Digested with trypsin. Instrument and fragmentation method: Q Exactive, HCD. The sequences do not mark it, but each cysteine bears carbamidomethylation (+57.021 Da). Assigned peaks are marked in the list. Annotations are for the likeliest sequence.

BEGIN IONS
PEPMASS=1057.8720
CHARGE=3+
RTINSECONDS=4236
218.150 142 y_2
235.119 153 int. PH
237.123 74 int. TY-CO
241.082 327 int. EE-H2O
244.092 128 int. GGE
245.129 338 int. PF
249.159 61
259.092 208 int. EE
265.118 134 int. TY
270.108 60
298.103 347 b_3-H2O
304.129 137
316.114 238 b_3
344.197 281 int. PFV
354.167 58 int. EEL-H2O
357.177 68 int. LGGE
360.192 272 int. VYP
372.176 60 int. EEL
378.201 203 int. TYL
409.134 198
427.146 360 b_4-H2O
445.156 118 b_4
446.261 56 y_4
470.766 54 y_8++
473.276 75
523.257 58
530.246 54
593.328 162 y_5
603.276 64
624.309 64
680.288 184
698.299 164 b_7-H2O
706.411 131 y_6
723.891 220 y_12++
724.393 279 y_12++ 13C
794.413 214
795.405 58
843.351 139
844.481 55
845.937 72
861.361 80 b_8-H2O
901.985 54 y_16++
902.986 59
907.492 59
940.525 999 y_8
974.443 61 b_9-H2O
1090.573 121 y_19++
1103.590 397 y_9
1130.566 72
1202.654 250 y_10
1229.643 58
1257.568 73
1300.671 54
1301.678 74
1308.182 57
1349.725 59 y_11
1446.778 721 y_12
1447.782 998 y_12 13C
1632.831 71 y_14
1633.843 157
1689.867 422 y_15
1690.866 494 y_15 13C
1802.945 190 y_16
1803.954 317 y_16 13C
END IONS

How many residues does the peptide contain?
Length: 28 residues.

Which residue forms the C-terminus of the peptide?
The residue is lysine (K).

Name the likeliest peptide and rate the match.
EGEELGTYLYTILGGEPFVYPHLFEVAK [very strong]

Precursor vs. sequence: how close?
The m/z should be 1057.8690 in theory, so the error is +2.8 ppm.

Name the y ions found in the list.
y2, y4, y5, y6, y8, y9, y10, y11, y12, y14, y15, y16 and y19.